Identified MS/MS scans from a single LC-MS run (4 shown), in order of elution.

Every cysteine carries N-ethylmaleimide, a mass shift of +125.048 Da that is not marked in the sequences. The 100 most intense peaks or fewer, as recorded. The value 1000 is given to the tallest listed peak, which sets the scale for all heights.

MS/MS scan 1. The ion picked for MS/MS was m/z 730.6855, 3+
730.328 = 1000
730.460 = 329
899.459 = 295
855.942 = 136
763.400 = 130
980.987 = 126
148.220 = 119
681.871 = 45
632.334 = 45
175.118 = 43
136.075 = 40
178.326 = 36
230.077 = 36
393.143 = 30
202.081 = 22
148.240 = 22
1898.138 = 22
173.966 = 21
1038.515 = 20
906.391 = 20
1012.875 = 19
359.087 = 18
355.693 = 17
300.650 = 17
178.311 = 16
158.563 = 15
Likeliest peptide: NDYSGQYVQTGGRPQNHLR
Match confidence: 0.90
Molecular formula: C92H140N32O31
Share of listed intensity explained: 37%
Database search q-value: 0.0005
Annotated peaks: y1 at 175.118, y11^2 at 632.334, y12^2 at 681.871, y13^2 at 763.400, y15^2 at 855.942, y16^2 at 899.459, y17^2 at 980.987, y18^2 at 1038.515, b2 at 230.077, b3 at 393.143, a2 at 202.081, imm(Y) at 136.075

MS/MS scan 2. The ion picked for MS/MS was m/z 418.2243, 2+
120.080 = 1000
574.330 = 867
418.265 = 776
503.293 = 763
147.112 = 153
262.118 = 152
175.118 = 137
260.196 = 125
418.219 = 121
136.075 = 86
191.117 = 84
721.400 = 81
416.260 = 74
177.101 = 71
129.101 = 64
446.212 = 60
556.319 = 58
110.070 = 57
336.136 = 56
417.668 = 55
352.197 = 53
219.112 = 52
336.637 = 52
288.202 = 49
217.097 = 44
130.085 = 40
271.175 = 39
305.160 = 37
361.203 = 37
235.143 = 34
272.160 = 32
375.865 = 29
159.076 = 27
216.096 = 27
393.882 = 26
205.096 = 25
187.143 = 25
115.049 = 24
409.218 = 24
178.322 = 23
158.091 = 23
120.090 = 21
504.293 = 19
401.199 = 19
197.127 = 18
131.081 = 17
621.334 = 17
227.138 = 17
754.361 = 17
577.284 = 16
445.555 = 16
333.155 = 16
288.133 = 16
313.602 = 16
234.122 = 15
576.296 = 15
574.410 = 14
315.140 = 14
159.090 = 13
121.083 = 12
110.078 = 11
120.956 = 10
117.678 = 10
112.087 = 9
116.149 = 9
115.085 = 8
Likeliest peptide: GGFASQLR
Match confidence: 0.99
Molecular formula: C36H58N12O11
Share of listed intensity explained: 64%
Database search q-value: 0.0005
Annotated peaks: y1 at 175.118, y2 at 288.202, y3 at 416.260, y4 at 503.293, y5 at 574.330, y6 at 721.400, y6^2 at 361.203, b2 at 115.049, b3 at 262.118, b4 at 333.155, y1-17 at 158.091, y2-17 at 271.175, y5-18 at 556.319, y6-18^2 at 352.197, a3 at 234.122, a4 at 305.160, precursor-18^2 at 409.218, internal AS-28 at 131.081, internal AS at 159.076, internal GF-28 at 177.101, internal FA-28 at 191.117, internal GF at 205.096, internal SQ at 216.096, internal FA at 219.112, imm(R-17) at 112.087, imm(F) at 120.080, imm(F) 13C at 121.083, y4 13C at 504.293

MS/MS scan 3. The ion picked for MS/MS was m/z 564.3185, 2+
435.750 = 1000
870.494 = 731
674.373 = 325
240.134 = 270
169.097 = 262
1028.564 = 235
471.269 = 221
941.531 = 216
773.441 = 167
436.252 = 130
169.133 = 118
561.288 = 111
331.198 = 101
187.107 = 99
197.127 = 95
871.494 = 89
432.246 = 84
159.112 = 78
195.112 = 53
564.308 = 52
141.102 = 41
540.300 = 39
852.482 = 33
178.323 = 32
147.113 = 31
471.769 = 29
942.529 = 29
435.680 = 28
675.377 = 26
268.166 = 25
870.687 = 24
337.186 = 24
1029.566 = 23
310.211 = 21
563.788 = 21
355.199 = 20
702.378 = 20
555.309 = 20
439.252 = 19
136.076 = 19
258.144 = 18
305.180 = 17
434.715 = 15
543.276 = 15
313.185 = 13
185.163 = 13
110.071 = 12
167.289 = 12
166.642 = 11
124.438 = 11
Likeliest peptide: VSAPVLETPSK
Match confidence: 0.99
Molecular formula: C50H86N12O17
Share of listed intensity explained: 93%
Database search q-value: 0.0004
Annotated peaks: y1 at 147.113, y3 at 331.198, y4 at 432.246, y5 at 561.288, y6 at 674.373, y7 at 773.441, y8 at 870.494, y8^2 at 435.750, y9 at 941.531, y9^2 at 471.269, y10 at 1028.564, b2 at 187.107, b3 at 258.144, b4 at 355.199, y3-18 at 313.185, y5-18 at 543.276, y8-18 at 852.482, b2-18 at 169.097, b3-18 at 240.134, b4-18 at 337.186, a2 at 159.112, precursor-18^2 at 555.309, internal PV-28 at 169.133, internal PV at 197.127, internal APV at 268.166, internal PVL at 310.211, internal PVLE at 439.252, internal PVLET at 540.300, y8^2 13C at 436.252, y9^2 13C at 471.769, y6 13C at 675.377, y8 13C at 871.494, y9 13C at 942.529, y10 13C at 1029.566

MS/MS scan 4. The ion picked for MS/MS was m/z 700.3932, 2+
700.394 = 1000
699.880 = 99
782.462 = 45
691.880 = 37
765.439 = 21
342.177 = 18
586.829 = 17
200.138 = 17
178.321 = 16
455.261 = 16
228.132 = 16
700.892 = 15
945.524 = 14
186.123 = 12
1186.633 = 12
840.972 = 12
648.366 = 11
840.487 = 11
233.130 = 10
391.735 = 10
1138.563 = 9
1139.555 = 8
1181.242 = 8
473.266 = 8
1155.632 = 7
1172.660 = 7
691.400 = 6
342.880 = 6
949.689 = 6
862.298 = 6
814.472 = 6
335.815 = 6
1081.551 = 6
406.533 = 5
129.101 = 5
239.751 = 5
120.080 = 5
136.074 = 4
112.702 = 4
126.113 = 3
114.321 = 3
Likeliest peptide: NINLYPGSLRPR
Match confidence: 0.90
Molecular formula: C62H102N20O17
Share of listed intensity explained: 82%
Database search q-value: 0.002
Annotated peaks: y7 at 782.462, y7^2 at 391.735, y8 at 945.524, y8^2 at 473.266, y10 at 1172.660, y10^2 at 586.829, b2 at 228.132, b3 at 342.177, b4 at 455.261, y7-17 at 765.439, y10-17 at 1155.632, a2 at 200.138, precursor-17^2 at 691.880, precursor^2 at 700.394, imm(Y) at 136.074, precursor^2 13C at 700.892

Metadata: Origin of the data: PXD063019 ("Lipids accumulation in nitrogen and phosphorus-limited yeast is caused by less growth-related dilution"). Organisms in this study: Yarrowia lipolytica and Rhodotorula toruloides. Recorded for this sample: strain: IFO0880; material: cells; method: label-free data-dependent acquisition, Orbitrap Fusion Lumos. enzyme=trypsin. Peptide fragmentation: HCD.